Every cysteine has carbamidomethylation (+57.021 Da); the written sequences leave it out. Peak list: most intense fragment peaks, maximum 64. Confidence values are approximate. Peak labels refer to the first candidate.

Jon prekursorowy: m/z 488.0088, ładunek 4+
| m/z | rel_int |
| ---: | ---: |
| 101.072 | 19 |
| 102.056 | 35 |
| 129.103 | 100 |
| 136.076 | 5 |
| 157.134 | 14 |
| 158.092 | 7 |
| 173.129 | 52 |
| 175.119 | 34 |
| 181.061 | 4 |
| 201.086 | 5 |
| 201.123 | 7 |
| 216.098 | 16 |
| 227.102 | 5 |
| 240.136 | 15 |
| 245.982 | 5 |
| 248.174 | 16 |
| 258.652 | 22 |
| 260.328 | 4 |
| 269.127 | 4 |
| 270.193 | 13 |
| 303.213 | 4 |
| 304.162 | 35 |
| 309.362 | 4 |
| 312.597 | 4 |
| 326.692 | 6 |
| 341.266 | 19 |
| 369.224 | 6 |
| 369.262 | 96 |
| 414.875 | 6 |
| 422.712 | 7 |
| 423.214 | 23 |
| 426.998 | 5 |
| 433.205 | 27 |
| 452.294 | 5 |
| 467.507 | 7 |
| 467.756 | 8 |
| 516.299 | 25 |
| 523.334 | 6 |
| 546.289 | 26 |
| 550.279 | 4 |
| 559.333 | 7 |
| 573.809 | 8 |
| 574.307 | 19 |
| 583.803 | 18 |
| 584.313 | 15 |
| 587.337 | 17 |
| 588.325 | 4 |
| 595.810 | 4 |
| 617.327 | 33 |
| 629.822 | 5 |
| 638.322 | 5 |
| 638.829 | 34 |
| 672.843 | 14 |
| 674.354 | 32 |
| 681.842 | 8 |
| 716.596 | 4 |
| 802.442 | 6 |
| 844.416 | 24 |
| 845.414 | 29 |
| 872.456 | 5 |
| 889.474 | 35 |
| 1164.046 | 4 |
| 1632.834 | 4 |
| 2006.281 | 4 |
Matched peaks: y1 +R = 175.12, y2 +E = 304.16, y3 +E = 433.21, y4 +L = 546.29, y6 +QK = 802.44, y7 +S = 889.47, y9(2+) +EK = 573.81, y10(2+) +S = 617.33, y11(2+) +E = 681.84, b2 +RL = 270.19, b3 +V = 369.26, b4 +M(+15.99) = 516.30, b4(2+) = 258.65, b5 +A = 587.34, b11(2+) = 638.32, y1-NH3 = 158.09, y7-NH3 = 872.46, y11-H2O(2+) = 672.84, b5-CH4SO = 523.33, a3 = 341.27, AE internal = 201.09, SQ internal = 216.10, imm(Q) = 101.07, imm(E) = 102.06
Candidates, best first: {"RLVM(+15.99)AESEKSQKLEER": 0.99}
Molecular formula: C80H141N25O29S
Mass error: +0.7 ppm
Explained intensity: 49%
Bonds covered: 13 of 15

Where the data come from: The biological source of the sample is Homo sapiens. The sample: material: peripheral blood mononuclear cells; treatment: untreated control; extract: nuclear proteins; method: Q Exactive LC-MS/MS. Digested with trypsin. Fragmentation method: HCD.